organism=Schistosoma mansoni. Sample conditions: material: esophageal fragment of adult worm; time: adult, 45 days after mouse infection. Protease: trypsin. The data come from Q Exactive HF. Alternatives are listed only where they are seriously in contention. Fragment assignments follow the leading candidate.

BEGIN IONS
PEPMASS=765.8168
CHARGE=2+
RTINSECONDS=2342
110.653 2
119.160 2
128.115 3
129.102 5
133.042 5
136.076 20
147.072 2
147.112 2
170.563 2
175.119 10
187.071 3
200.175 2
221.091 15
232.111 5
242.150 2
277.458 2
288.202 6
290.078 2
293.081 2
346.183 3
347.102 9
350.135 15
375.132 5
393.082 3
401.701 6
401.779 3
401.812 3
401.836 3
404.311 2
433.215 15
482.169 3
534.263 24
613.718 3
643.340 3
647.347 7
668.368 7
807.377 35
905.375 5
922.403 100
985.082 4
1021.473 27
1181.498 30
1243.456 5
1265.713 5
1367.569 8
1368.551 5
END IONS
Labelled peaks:
- 175.119: y1 +R
- 346.183: y3 +GN
- 433.215: y4 +S
- 534.263: y5 +T
- 647.347: y6 +L
- 807.377: y7 +C(+57.02)
- 922.403: y8 +D
- 1021.473: y9 +V
- 1181.498: y10 +C(+57.02)
- 1367.569: y12 +GE
- 221.091: b2 +YG
- 350.135: b3 +E
- 905.375: y8-NH3
- 187.071: internal GE
- 290.078: internal EC(+57.02)
- 347.102: internal GEC(+57.02)
- 375.132: internal C(+57.02)VD
- 133.042: Imm-C(cam)
- 136.076: Imm-Y
Matches:
1) YGEC(+57.02)VDC(+57.02)LTSGNR (firm)
PTMs: carbamidomethylation on C4 and carbamidomethylation on C7
Molecular formula: C60H95N19O24S2
Monoisotopic mass: 1529.6239 Da
Explained intensity: 79%
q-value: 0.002
Precursor neutral mass: 1529.619 Da
Order not fixed by the main ion series: G11-N12